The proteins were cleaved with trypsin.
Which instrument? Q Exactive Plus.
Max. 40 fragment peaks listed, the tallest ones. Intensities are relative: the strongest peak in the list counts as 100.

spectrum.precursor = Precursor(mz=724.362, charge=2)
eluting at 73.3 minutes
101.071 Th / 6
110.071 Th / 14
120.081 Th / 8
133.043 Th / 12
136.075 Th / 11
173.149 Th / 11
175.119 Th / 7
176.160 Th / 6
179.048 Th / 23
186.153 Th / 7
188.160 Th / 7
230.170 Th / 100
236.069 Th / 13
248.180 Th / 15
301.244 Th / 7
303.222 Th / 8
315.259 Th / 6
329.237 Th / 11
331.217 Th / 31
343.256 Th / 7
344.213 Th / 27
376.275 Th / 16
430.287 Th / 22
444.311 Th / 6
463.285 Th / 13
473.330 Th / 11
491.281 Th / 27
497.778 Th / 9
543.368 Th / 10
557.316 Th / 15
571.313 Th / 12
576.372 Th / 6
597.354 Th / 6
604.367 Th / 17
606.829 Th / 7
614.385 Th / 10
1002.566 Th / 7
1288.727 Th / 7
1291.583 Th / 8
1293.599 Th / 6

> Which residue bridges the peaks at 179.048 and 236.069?
Observed 57.021, residue mass 57.021, matched to glycine (G).

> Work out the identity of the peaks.
179.048 = y1 +C(cam), 236.069 = y2 +G, 343.256 = b1 +(tmt)-L, 614.385 = b3 +RD, 497.778 = b7(2+), 571.313 = b8(2+) +F, 606.829 = b9(2+) +A, 597.354 = b3-NH3, 315.259 = a1, 120.081 = imm F, 133.043 = imm C(cam), 230.170 = whole tag

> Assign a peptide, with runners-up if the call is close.
(tmt)-LRDPEGPFAGC(cam)
Assignment confidence: 99%